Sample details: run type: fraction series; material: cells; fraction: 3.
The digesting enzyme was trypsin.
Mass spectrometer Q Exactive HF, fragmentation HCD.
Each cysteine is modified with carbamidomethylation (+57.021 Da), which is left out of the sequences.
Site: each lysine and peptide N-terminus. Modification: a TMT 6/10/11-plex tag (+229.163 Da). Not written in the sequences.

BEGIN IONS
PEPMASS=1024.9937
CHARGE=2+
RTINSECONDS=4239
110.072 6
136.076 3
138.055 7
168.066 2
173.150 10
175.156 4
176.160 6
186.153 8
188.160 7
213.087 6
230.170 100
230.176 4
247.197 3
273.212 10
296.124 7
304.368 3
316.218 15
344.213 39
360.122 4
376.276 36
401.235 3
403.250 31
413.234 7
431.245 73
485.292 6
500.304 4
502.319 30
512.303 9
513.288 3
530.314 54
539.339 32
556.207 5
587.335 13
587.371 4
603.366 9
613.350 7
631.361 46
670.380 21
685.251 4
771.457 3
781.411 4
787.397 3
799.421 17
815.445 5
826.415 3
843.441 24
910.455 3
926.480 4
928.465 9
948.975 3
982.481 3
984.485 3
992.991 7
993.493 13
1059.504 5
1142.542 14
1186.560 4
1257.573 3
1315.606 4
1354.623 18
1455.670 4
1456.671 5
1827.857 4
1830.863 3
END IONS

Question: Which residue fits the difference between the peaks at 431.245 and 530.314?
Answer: The residue matching the gap of 99.069 is valine (V), residue mass 99.068.

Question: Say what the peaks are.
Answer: Y immonium (136.076) | internal-PD (213.087) | whole tag (230.170) | a1 (316.218) | b1 (344.213) | internal-PDM[+15.9949] (360.122) | y1 (376.276) | a2 (403.250) | b2-H2O (413.234) | b2 (431.245) | a3 (502.319) | b3-H2O (512.303) | b3-NH3 (513.288) | b3 (530.314) | y2 (539.339) | a4 (603.366) | b4-H2O (613.350) | b4 (631.361) | y3 (670.380) | y4-H2O (781.411) | y4 (799.421) | a6 (815.445) | b6-NH3 (826.415) | b6 (843.441) | y5-H2O (910.455) | b7-CH4SO (926.480) | y5 (928.465) | parent-CH4SO^2 (992.991) | parent-CH4SO^2 M+1 (993.493) | y6 (1059.504) | y7-CH4SO (1142.542) | b9-CH4SO (1186.560) | y8-CH4SO (1257.573) | b10-CH4SO (1315.606) | y9-CH4SO (1354.623) | y10-CH4SO (1455.670) | y10-CH4SO M+1 (1456.671)

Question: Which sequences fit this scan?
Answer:
  NSVTPDM[+15.9949]MEEMYK	almost certain, 98%

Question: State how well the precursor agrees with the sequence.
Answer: The error is +2.8 ppm relative to the theoretical m/z of 1024.9908.

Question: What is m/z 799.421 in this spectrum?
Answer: Ion y4 is the peak at m/z 799.421: the last 4 residues (EMYK), charge 1+.